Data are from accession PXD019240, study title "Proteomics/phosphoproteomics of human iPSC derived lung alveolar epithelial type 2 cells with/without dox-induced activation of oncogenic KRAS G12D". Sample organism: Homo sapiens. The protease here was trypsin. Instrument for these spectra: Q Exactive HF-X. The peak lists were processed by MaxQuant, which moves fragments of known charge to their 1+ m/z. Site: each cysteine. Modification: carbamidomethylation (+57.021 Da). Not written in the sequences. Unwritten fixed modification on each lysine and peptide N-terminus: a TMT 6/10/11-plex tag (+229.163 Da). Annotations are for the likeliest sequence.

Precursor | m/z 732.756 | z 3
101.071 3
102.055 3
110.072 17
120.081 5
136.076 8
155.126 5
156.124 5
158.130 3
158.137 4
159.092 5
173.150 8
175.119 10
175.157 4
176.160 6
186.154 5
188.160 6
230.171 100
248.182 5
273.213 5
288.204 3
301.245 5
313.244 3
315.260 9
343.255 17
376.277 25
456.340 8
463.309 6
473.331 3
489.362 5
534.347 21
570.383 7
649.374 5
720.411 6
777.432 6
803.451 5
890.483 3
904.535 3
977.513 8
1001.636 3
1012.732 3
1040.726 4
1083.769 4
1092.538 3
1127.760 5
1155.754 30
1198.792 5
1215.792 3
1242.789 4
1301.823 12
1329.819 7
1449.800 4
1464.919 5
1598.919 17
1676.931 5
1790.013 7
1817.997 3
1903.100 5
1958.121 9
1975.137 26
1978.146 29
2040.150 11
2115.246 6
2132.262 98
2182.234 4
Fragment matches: 230.171 = tag ion, 1155.754 = b6, 376.277 = y1, 534.347 = y3, 343.255 = b1, 1598.919 = b11-CH4SO, 1301.823 = a8, 315.260 = a1, 456.340 = b2, 977.513 = y8-CH4SO, 1329.819 = b8, 570.383 = b3, 1790.013 = y13-CH4SO, 463.309 = y2, 720.411 = y5, 1676.931 = y12-CH4SO, 649.374 = y4, 803.451 = y6-CH4SO, 1127.760 = a6, 1242.789 = b7, 1449.800 = y10-CH4SO, 1040.726 = b5, 1092.538 = y9-CH4SO, 890.483 = y7-CH4SO, 1012.732 = a5
ID: LLNLKDSSM[Oxidation]ADASK 99%
Monoisotopic mass: 2195.2440 Da
Matched intensity: 48%
Bond coverage: 12 of 13
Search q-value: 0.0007
Organism: Homo sapiens
Order taken from the database: L4-K5